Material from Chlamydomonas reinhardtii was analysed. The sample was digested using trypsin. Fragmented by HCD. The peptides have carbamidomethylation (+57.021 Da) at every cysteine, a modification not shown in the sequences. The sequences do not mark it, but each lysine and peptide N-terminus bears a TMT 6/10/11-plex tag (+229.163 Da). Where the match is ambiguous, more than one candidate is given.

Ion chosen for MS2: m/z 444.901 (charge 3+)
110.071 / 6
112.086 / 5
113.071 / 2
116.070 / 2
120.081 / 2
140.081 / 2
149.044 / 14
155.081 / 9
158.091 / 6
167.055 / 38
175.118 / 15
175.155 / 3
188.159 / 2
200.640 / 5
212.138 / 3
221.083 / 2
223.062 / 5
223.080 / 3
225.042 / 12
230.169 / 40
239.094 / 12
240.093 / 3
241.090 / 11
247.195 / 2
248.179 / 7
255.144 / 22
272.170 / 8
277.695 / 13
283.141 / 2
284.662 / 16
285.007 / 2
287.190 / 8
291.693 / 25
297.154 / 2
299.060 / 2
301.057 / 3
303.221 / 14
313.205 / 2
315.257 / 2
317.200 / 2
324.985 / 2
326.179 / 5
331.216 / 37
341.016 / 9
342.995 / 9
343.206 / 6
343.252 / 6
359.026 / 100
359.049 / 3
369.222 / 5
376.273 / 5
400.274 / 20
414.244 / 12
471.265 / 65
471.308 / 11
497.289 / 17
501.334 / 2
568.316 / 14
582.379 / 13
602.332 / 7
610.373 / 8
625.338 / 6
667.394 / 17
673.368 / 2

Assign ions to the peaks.
112.086: immonium R-NH3, 155.081: int. GP, 158.091: y1-NH3+, 175.118: y1+, 230.169: whole tag, 255.144: y2-NH3+, 272.170: y2+, 283.141: int. GPGA, 284.662: y6++, 297.154: int. PGAA, 303.221: a1+, 326.179: y3-NH3+, 331.216: b1+, 343.206: y3+, 400.274: a2+, 414.244: y4+, 471.265: y5+, 497.289: b3-H3PO4+, 568.316: y6+, 610.373: b4-H3PO4+, 625.338: y7+, 667.394: b5-H3PO4+

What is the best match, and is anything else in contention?
TPS[+79.9663]LGPGAAPR [confident, 98%]

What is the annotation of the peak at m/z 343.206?
Ion: y3+. m/z: 343.206. Corresponds to the last 3 residues (APR), charge 1+.

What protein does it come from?
Uncharacterized protein (CHLRE_11g475600v5, A0A2K3D8B9), residues 662 to 672.

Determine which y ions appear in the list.
y1, y2, y3, y4, y5, y6 and y7.

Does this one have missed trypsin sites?
Zero missed sites.